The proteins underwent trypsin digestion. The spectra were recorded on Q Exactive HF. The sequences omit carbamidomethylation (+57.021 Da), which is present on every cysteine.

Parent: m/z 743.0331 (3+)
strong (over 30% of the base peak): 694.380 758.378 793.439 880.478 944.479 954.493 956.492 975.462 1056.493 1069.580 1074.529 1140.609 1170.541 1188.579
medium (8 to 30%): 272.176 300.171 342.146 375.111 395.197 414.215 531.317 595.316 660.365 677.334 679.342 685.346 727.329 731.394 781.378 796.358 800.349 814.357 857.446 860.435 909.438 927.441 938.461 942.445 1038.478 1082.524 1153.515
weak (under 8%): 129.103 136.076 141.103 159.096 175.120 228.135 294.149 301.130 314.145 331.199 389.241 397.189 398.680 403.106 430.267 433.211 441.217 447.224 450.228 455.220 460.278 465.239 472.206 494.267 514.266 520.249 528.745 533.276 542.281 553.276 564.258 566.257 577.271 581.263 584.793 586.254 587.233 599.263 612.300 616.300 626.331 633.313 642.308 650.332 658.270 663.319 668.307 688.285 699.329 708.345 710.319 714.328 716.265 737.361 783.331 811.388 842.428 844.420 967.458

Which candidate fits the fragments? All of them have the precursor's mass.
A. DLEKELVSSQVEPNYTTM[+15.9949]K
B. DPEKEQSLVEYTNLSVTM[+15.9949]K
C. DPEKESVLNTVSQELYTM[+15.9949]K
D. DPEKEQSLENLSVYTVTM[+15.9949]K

Choose D, DPEKEQSLENLSVYTVTM[+15.9949]K.

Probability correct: 0.99
Annotation: y2 at 294.149 | y3 at 395.197 | y4 at 494.267 | y5 at 595.316 | y6 at 758.378 | y7 at 857.446 | y8 at 944.479 | b5 at 599.263 | b6 at 727.329 | b7 at 814.357 | b8 at 927.441 | b9 at 1056.493 | b9^2 at 528.745 | b10 at 1170.541 | b11^2 at 642.308 | b17^2 at 967.458 | y1-18 at 129.103 | y3-64 at 331.199 | y4-64 at 430.267 | y5-64 at 531.317 | y6-64 at 694.380 | y8-64 at 880.478 | b5-18 at 581.263 | b7-18 at 796.358 | b7-18^2 at 398.680 | b8-18 at 909.438 | b8-18^2 at 455.220 | b9-18 at 1038.478 | b10-17 at 1153.515 | b11-18^2 at 633.313 | a6 at 699.329 | parent-17^3 at 737.361 | internal PEKEQ at 612.300 | immonium Y at 136.076